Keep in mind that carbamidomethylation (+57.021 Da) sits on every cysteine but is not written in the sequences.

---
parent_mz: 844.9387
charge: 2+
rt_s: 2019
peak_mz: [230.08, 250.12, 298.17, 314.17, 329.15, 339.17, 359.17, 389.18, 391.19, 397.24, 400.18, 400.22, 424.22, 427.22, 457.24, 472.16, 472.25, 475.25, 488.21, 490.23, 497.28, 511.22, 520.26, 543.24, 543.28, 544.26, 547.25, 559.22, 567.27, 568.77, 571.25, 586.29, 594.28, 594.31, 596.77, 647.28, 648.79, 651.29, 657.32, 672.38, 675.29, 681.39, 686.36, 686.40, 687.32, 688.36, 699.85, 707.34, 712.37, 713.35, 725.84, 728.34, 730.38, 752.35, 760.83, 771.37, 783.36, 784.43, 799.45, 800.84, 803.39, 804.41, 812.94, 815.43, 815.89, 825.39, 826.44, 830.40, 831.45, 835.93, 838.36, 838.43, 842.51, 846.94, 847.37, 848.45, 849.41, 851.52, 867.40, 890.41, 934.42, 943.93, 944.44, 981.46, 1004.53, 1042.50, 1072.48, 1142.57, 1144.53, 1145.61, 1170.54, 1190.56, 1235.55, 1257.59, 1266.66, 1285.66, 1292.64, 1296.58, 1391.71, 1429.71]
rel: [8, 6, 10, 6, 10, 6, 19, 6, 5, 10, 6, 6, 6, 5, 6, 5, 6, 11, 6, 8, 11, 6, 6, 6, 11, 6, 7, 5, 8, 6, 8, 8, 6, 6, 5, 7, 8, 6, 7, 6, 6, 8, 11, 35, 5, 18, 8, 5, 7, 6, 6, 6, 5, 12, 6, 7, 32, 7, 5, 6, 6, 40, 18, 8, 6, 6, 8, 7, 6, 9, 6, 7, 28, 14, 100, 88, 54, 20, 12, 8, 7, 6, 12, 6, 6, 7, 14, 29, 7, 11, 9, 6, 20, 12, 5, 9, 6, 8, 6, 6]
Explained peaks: 1145.61 = y10, 1292.64 = y11 +M[+15.9949], 1391.71 = y12 +V, 397.24 = b4, 944.44 = b9, 594.28 = b11++ +DK, 1170.54 = b11-NH3, 812.94 = precursor-CH4SO++, 835.93 = precursor-H2O++
ID: TPVVM[+15.9949]GDEVDKEILK
ID confidence: probable, 90%
PTMs: oxidation on M5 | Chemical formula: C73H125N17O26S | Calculated monoisotopic mass: 1687.8702 Da | Precursor mass error: -4.4 ppm | Share of listed intensity explained: 8% | Bonds covered: 5 of 14 | Precursor neutral mass: 1687.863 Da | Residues the ladder does not order: T1-V3, G6-V9, D10-K11, E12-K15

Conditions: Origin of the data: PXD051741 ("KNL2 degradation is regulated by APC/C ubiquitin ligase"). The sample was prepared from Arabidopsis thaliana. Sample conditions: extract: IgG bead affinity purification, in-gel tryptic digest. Enzymatic digestion was performed using trypsin. Instrument = maXis.